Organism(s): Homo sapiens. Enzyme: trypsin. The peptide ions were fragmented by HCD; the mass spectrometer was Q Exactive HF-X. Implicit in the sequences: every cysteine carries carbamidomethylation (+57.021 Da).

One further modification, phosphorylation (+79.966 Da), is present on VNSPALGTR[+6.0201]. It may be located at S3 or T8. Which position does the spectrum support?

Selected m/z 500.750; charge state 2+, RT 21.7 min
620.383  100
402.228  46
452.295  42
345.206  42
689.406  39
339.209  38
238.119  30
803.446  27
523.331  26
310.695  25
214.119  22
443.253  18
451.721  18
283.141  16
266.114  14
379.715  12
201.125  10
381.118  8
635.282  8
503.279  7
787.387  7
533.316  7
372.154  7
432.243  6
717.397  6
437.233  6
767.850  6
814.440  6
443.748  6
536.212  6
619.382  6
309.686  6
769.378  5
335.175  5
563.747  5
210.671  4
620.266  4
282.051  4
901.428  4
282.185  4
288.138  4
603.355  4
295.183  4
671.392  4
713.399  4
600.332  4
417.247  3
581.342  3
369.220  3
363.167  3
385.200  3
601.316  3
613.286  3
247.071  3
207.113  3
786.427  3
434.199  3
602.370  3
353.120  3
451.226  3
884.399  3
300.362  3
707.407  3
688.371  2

The site is S3, that is, VNS[+79.9663]PALGTR[+6.0201]. The fragment evidence, y3 at 339.209, y4 at 452.295 and y6 at 620.383, agrees with S3 but not with T8.

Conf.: 0.99
Peak assignments:
b2	214.119
internal NS[+79.9663]	282.051
y2	282.185
b3-H3PO4	283.141
y6++	310.695
y3	339.209
y7-H3PO4++	345.206
a3	353.120
b3	381.118
y8-H3PO4++	402.228
b5-H3PO4	451.226
y4	452.295
y5	523.331
y6-H2O	602.370
y6-NH3	603.355
y6	620.383
y7-H3PO4	689.406
y7-H2O	769.378
y7	787.387
y8-H3PO4	803.446
y8-NH3	884.399
y8	901.428